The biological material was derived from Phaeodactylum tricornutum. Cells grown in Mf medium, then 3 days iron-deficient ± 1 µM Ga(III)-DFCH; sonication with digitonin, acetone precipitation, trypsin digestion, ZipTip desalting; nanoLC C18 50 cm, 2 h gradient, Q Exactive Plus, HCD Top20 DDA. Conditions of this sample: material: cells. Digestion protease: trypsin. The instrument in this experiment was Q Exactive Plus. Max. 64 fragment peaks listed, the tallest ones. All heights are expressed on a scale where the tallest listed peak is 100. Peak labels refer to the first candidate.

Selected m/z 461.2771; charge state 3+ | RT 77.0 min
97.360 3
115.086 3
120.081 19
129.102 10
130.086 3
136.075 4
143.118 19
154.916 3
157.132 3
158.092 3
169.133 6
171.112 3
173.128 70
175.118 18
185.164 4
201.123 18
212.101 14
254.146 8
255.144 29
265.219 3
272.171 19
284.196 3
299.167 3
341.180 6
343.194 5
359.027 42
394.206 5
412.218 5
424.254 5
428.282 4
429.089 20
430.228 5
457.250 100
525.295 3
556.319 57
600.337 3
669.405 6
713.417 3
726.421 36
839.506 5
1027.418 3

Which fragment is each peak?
{"175.118": "y1", "272.171": "y2", "457.250": "y4", "556.319": "y5", "669.405": "y6", "726.421": "y7", "839.506": "y8", "201.123": "b2", "430.228": "b5", "713.417": "b8", "158.092": "y1-NH3", "255.144": "y2-NH3", "254.146": "b3-H2O", "341.180": "b4-H2O", "412.218": "b5-H2O", "173.128": "a2", "143.118": "int. LG-CO", "171.112": "int. LG", "284.196": "int. LLG", "343.194": "int. LASA"}

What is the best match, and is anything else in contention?
SLASALLGLVGQPR
Reliability: 99%
Next best: nothing close

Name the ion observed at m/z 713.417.
m/z 713.417 = b8; the first 8 residues (SLASALLG), charge 1+.

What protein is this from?
Mitochondrial carrier (PTTT1_LOCUS53234, A0A8J9X8P5), residues 188 to 201.

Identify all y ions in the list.
y1, y2, y4, y5, y6, y7 and y8.